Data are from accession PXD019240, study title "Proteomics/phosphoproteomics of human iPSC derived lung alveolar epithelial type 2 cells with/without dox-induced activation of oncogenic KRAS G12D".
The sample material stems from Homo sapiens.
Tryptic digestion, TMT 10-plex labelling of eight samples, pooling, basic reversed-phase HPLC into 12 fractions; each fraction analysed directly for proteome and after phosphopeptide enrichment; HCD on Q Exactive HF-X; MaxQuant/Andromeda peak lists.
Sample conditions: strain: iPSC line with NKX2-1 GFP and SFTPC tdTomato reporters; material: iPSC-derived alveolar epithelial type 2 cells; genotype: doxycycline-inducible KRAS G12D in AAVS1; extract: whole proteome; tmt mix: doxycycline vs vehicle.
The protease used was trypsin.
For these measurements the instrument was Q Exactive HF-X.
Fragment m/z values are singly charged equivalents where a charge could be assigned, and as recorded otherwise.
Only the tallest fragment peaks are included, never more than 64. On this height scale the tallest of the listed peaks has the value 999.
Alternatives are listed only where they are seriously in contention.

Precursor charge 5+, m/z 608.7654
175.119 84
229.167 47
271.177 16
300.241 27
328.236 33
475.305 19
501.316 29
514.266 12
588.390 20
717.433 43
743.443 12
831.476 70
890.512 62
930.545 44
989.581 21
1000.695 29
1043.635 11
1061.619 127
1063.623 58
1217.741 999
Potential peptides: {"[+229.1629]-HM[+15.9949]YVFGDFK[+229.1629]DVLIPGK[+229.1629]LK[+229.1629]": 0.60}
Neutral mass: 3038.791 Da
Peak labels: 514.266 (b2), 1000.695 (y5)